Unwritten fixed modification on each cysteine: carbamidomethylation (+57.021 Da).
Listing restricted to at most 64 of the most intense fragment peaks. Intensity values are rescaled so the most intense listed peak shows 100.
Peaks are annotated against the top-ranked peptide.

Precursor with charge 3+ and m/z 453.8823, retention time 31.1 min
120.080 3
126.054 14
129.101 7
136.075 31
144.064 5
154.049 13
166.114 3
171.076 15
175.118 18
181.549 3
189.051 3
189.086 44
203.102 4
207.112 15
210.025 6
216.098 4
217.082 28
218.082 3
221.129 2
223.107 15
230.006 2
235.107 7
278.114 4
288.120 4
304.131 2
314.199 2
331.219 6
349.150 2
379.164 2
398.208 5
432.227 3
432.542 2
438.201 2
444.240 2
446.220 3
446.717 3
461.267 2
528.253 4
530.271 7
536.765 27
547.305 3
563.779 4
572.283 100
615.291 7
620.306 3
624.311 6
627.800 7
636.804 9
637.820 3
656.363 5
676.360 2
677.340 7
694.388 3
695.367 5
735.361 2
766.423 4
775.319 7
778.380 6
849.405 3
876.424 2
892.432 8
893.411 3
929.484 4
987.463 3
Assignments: 120.08 immonium F; 136.08 immonium Y; 166.11 y(2)++; 175.12 y(1)+; 189.09 a(2)+; 207.11 internal-AY-CO; 216.10 internal-NT; 217.08 b(2)+; 235.11 internal-AY; 278.11 internal-YN; 288.12 b(3)+; 314.20 y(2)-NH3+; 331.22 y(2)+; 349.15 internal-AYN; 379.16 internal-YNT; 398.21 y(6)++; 446.22 y(7)-H2O++; 446.72 y(7)-NH3++; 528.25 y(8)-NH3++; 530.27 y(4)-NH3+; 536.77 y(8)++; 547.31 y(4)+; 572.28 y(9)++; 627.80 y(10)-H2O++; 636.80 y(10)++; 676.36 y(5)-H2O+; 677.34 y(5)-NH3+; 778.38 y(6)-NH3+; 892.43 y(7)-NH3+
First choice: SEAYNTFSERR (prob. 0.99)
Modified residues: none; Formula: C57H86N18O21; Precursor error: +2.6 ppm; Explained intensity: 68%; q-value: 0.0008; Taxon: Homo sapiens; Residues whose order the peaks leave open: Y4-N5, T6-F7, S8-E9

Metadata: The sample was taken from Homo sapiens. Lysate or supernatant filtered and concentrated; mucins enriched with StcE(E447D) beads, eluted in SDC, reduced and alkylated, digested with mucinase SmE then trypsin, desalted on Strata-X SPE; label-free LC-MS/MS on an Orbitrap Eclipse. Protease for the digest: trypsin. Spectra were recorded on Orbitrap Eclipse using HCD fragmentation.